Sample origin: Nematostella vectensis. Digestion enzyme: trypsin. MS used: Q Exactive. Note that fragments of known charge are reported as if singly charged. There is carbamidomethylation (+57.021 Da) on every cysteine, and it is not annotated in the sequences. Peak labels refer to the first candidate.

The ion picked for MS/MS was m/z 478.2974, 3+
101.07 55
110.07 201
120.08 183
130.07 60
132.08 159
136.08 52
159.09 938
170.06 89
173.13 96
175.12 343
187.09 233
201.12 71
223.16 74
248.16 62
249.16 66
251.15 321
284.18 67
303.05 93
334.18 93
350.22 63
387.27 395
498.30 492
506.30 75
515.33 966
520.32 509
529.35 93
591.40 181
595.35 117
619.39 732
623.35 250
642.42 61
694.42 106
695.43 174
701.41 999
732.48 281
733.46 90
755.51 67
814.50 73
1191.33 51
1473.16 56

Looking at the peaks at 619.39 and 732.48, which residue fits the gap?
Spacing 113.09 -> leucine or isoleucine (L/I), residue mass 113.08.

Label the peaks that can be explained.
m/z 101.07: Imm-Q
m/z 110.07: Imm-H
m/z 159.09: Imm-W
m/z 175.12: y1
m/z 223.16: a2
m/z 251.15: b2
m/z 350.22: b3
m/z 387.27: y3
m/z 498.30: y4-NH3
m/z 515.33: y4
m/z 520.32: b5
m/z 591.40: a6
m/z 619.39: b6
m/z 701.41: y5
m/z 732.48: b7
m/z 814.50: y6

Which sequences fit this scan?
1. HLVLGVLWQVIR, 0.99

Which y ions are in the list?
y1, y3, y4, y5 and y6.

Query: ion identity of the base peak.
m/z 701.41 corresponds to y5, i.e. the last 5 residues (WQVIR), charge 1+.

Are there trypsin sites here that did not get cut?
None were missed.